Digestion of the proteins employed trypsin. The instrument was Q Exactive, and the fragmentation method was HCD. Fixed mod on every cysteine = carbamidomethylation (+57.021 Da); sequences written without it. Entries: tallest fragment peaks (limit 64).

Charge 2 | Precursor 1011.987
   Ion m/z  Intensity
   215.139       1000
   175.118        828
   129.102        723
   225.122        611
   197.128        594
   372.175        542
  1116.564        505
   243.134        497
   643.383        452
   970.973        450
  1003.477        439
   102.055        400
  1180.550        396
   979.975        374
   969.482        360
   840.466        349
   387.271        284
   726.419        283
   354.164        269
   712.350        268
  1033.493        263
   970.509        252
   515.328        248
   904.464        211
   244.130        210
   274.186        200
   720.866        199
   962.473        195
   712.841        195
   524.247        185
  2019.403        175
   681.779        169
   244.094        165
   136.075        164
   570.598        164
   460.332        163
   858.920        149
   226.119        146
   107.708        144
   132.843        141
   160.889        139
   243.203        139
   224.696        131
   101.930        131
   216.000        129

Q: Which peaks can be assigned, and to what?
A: 175.118 [y(1) +R], 274.186 [y(2) +V], 387.271 [y(3) +L], 515.328 [y(4) +Q], 643.383 [y(6) +GA], 904.464 [y(8) +NM[Oxidation]], 712.350 [y(12) 2+], 243.134 [b(2) +EI], 372.175 [b(3) +E], 726.419 [y(7)-CH4SO], 840.466 [y(8)-CH4SO], 225.122 [b(2)-H2O], 354.164 [b(3)-H2O], 102.055 [a(1)], 215.139 [a(2)], 1003.477 [precursor-NH3 2+], 244.094 [internal-EN], 244.130 [internal-DK]

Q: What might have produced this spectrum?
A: EIELDDKFENM[Oxidation]GAQLVR
Probability correct: 0.99

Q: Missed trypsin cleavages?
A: 1 (after K7).

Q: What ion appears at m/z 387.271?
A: m/z 387.271 is due to y(3), that is, the last 3 residues (LVR), charge 1+.

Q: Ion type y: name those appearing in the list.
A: y1, y2, y3, y4, y6, y8 and y12.